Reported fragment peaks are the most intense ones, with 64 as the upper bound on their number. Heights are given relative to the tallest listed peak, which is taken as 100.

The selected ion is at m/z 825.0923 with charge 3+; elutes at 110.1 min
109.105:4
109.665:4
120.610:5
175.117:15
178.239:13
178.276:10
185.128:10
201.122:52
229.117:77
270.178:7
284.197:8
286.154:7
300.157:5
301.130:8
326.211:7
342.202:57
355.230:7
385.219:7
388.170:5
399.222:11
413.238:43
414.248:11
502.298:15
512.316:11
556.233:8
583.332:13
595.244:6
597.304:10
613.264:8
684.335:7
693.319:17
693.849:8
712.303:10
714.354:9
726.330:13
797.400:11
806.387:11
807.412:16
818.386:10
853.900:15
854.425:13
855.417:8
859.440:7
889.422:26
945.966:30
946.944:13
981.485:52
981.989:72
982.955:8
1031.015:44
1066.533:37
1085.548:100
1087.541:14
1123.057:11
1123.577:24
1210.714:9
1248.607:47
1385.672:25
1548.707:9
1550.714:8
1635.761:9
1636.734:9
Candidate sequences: {"DLLAVAIAASYHYPEIEDLVDR": "near certain, 99%"}
Mods: none; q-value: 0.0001; Stretches of unproven order: D1-L2, P14-E15, I16-D18, L19-D21
Ion assignments: 175.117 (y1); 185.128 (internal LA); 201.122 (a2); 229.117 (b2); 284.197 (internal LAV); 300.157 (y5-H2O(2+)); 301.130 (internal YH); 342.202 (b3); 413.238 (b4); 502.298 (y4); 684.335 (y11-H2O(2+)); 818.386 (y13(2+)); 853.900 (y14(2+)); 859.440 (y7); 889.422 (y15(2+)); 945.966 (y16(2+)); 981.485 (y17(2+)); 981.989 (y17(2+) 13C); 1031.015 (y18(2+)); 1066.533 (y19(2+)); 1085.548 (y9); 1248.607 (y10); 1385.672 (y11); 1548.707 (y12); 1635.761 (y13)

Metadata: Experimental condition: organism: Saccharomyces cerevisiae. Digestion enzyme: trypsin. Peptides were fragmented with HCD.